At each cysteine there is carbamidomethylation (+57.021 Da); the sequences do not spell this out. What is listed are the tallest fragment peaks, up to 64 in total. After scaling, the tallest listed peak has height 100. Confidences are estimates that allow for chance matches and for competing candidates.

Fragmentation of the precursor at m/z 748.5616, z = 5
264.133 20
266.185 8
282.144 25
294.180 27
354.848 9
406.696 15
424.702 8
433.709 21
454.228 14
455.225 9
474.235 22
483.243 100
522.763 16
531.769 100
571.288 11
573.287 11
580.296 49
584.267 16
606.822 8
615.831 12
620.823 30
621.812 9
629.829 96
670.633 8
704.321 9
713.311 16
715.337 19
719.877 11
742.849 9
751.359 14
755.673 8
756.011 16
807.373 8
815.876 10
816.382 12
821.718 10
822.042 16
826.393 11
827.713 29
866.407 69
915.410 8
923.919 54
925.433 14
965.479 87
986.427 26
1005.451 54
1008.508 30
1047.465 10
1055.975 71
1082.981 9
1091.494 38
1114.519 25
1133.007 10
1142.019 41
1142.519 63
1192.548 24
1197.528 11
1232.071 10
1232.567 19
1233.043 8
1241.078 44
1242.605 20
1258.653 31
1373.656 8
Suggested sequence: LHTAGRDDVPPVPTTATYDTEQMKKCLEMMFR
Confidence: 0.99
Theoretical neutral mass: 3737.7674 Da | Intensity explained: 82% | Bonds covered: 19 of 31
Identified fragments: int(VPP) = 294.180; b10^3 = 354.848; b8-H2O^2 = 424.702; b8^2 = 433.709; b9-H2O^2 = 474.235; b9^2 = 483.243; b10-H2O^2 = 522.763; b10^2 = 531.769; b11-H2O^2 = 571.288; b11^2 = 580.296; y4 = 584.267; b12-H2O^2 = 620.823; y9^2 = 621.812; b12^2 = 629.829; y15^3 = 670.633; y16^3 = 704.321; y5 = 713.311; b14-H2O^2 = 719.877; y11-NH3^2 = 742.849; y12-NH3^2 = 807.373; y12^2 = 815.876; y12^2 isotope = 816.382; y6 = 826.393; y20^3 = 827.713; b8 = 866.407; y14-NH3^2 = 915.410; y14^2 = 923.919; y23^3 = 925.433; b9 = 965.479; y7 = 986.427; y15^2 = 1005.451; y16-NH3^2 = 1047.465; y16^2 = 1055.975; y17-NH3^2 = 1082.981; y17^2 = 1091.494; y8 = 1114.519; y18-H2O^2 = 1133.007; y18^2 = 1142.019; y18^2 isotope = 1142.519; y19^2 = 1192.548; y20-H2O^2 = 1232.071; y20-H2O^2 isotope = 1232.567; y9 = 1242.605; b12 = 1258.653; y10 = 1373.656

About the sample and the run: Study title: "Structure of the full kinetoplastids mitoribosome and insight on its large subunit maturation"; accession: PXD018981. The study's record names Leishmania tarentolae and Trypanosoma cruzi cruzi. What were the spectra measured on? Q Exactive.